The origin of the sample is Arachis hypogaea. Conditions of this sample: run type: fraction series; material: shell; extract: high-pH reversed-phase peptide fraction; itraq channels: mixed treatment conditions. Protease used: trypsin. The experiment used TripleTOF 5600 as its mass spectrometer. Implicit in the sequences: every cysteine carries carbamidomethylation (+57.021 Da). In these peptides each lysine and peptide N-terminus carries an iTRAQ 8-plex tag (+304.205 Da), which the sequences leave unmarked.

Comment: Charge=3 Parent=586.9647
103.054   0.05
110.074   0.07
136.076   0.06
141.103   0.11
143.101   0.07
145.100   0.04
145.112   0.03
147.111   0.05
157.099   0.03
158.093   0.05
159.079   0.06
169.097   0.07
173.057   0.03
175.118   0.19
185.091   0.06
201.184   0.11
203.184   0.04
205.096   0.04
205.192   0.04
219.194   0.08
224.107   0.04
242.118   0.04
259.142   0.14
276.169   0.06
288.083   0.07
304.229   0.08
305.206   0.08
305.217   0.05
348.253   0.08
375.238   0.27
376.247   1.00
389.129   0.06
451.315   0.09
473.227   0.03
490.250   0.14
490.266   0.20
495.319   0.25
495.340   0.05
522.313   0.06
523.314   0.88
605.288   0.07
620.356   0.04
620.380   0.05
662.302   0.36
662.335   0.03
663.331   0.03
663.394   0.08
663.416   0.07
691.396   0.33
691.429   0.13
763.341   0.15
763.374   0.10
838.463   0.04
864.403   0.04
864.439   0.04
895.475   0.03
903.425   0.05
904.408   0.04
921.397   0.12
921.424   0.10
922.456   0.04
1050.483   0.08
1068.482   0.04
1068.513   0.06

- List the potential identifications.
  {"AFPAFGTTGDDVTR": 0.99}

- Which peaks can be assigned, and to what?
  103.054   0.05 ?
110.074   0.07 ?
136.076   0.06 ?
141.103   0.11 PA-CO internal
143.101   0.07 ?
145.100   0.04 ?
145.112   0.03 ?
147.111   0.05 ?
157.099   0.03 ?
158.093   0.05 y1-NH3
159.079   0.06 ?
169.097   0.07 PA internal
173.057   0.03 GD internal
175.118   0.19 y1
185.091   0.06 ?
201.184   0.11 ?
203.184   0.04 ?
205.096   0.04 FG internal
205.192   0.04 ?
219.194   0.08 ?
224.107   0.04 ?
242.118   0.04 ?
259.142   0.14 y2-NH3
276.169   0.06 y2
288.083   0.07 GDD internal
304.229   0.08 ?
305.206   0.08 ?
305.217   0.05 ?
348.253   0.08 a1
375.238   0.27 y3
376.247   1.00 b1
389.129   0.06 TGDD internal
451.315   0.09 ?
473.227   0.03 y4-NH3
490.250   0.14 ?
490.266   0.20 y4
495.319   0.25 a2
495.340   0.05 ?
522.313   0.06 ?
523.314   0.88 b2
605.288   0.07 y5
620.356   0.04 ?
620.380   0.05 b3
662.302   0.36 y6
662.335   0.03 ?
663.331   0.03 ?
663.394   0.08 ?
663.416   0.07 a4
691.396   0.33 b4
691.429   0.13 ?
763.341   0.15 ?
763.374   0.10 ?
838.463   0.04 b5
864.403   0.04 y8
864.439   0.04 ?
895.475   0.03 ?
903.425   0.05 y9-H2O
904.408   0.04 y9-NH3
921.397   0.12 ?
921.424   0.10 y9
922.456   0.04 ?
1050.483   0.08 y10-H2O
1068.482   0.04 y10
1068.513   0.06 ?

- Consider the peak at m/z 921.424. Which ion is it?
  That's y9 at m/z 921.424, in other words the last 9 residues (GTTGDDVTR), charge 1+.

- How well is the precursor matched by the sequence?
  The expected m/z is 586.9703, making the error -9.6 ppm.